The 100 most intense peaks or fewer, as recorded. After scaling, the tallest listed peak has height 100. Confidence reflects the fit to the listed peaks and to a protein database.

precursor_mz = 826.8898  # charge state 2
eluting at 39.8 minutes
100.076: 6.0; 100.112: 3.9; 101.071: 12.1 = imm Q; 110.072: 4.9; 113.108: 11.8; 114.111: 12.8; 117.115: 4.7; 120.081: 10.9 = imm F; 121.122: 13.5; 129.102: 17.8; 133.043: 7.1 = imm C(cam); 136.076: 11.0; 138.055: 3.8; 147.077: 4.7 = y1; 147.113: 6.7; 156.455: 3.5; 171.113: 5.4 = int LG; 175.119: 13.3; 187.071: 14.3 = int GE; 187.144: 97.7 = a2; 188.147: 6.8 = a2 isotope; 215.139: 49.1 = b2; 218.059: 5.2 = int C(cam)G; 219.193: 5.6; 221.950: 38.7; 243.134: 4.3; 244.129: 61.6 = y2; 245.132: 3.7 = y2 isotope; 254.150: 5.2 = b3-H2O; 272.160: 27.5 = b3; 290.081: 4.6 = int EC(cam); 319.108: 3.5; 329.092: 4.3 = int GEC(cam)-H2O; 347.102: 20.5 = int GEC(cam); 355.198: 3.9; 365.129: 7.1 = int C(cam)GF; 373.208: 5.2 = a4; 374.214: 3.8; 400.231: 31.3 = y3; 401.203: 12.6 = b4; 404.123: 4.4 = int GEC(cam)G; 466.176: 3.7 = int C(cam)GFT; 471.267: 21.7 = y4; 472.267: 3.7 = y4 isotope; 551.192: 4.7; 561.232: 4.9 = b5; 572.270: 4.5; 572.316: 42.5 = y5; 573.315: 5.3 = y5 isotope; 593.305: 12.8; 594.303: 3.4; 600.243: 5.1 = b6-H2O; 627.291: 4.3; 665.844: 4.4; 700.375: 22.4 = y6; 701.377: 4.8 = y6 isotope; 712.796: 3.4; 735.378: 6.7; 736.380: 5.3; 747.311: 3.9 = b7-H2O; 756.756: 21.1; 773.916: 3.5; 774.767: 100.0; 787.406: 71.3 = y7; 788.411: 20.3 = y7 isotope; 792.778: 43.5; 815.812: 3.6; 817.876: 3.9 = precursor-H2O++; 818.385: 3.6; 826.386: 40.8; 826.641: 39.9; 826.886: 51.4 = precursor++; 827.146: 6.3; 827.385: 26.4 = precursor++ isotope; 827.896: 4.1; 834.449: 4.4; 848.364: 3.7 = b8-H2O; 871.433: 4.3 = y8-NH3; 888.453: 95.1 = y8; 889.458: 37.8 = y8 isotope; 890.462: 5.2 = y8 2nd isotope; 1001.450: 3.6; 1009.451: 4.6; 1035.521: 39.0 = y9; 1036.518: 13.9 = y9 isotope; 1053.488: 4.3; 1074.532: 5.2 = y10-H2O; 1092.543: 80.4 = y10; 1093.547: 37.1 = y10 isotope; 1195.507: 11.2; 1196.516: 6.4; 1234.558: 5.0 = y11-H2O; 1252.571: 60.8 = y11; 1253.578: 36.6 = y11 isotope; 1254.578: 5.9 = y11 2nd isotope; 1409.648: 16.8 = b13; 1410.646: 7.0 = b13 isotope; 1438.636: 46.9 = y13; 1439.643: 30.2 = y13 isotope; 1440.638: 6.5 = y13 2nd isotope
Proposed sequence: TLGEC(cam)GFTSQTARPQ [secure]
Mods: carbamidomethylation on C5; Theoretical neutral mass: 1651.7624 Da; Precursor mass error: +1.6 ppm; Backbone bonds with an ion: 13 of 14; Protein: Elongin-B (ELOB, Q15370); Protein positions: 56-70; Taxon: Homo sapiens; Order taken from the database: T1-L2

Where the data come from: The sample is from Homo sapiens. Experimental condition: material: kidney tissue; method: LC-MS/MS, Q Exactive HF. Which fragmentation method? HCD.